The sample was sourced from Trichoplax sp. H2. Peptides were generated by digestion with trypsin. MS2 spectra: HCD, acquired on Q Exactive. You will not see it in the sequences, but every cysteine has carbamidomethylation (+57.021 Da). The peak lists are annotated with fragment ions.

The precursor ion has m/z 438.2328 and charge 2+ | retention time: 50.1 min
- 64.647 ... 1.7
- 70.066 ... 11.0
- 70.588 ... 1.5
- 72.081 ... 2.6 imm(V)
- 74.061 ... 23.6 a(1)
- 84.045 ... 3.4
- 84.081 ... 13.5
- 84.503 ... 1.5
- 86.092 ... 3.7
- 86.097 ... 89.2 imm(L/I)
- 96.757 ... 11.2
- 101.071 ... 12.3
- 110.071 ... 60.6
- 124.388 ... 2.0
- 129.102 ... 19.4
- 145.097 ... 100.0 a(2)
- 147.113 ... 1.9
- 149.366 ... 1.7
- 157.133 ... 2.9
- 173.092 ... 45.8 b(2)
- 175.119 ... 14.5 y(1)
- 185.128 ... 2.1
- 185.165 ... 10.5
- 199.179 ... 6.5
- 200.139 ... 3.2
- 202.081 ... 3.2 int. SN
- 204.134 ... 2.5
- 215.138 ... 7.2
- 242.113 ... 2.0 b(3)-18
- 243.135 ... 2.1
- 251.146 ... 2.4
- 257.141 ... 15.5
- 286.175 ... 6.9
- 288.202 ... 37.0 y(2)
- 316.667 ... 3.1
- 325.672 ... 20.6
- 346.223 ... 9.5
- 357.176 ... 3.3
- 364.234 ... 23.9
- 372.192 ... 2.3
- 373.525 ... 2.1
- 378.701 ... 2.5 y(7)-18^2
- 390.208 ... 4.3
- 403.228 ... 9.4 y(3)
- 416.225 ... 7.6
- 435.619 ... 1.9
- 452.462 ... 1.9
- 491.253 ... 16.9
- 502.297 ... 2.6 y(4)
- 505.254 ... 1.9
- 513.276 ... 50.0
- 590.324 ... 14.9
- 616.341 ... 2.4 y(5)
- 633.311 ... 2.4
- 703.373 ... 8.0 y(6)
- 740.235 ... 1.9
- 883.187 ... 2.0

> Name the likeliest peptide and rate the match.
1) TASNVDLR (prob. 99%)

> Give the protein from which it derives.
T-complex protein 1 subunit delta (TRIADDRAFT_63418, B3SAB2, Trichoplax adhaerens), residues 191 to 198; the same sequence is also encoded elsewhere (other genes: 1).

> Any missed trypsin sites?
It has none.